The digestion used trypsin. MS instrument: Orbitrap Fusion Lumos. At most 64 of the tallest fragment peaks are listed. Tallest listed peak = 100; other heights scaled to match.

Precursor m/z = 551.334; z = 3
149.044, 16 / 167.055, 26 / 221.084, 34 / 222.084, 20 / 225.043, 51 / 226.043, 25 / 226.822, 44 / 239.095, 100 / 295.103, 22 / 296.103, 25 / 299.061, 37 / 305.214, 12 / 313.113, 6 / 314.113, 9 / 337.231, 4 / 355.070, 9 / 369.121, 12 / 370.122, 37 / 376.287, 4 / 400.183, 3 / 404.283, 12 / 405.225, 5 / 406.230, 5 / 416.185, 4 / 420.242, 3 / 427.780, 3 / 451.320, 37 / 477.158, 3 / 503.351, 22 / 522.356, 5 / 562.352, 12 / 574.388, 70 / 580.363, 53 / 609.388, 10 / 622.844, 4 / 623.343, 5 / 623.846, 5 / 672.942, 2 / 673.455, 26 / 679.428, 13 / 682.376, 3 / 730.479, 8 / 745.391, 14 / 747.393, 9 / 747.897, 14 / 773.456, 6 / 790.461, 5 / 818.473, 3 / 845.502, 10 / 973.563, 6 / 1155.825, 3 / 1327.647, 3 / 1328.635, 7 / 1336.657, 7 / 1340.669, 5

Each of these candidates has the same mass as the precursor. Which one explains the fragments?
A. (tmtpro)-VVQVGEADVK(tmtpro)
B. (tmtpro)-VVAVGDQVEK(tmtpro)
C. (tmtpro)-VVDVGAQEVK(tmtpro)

Candidate B. Matching the b and y ions to the spectrum gives 4 for A, 10 for B and 6 for C.

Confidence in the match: near certain, 99%
Assignments:
y(1): 451.320
y(2): 580.363
y(3): 679.428
b(1): 404.283
b(2): 503.351
b(3): 574.388
b(4): 673.455
b(5): 730.479
b(6): 845.502
b(7): 973.563
y(2)-H2O: 562.352
y(4)-NH3: 790.461
a(1): 376.287
internal VGDQ: 400.183
intact tag: 305.214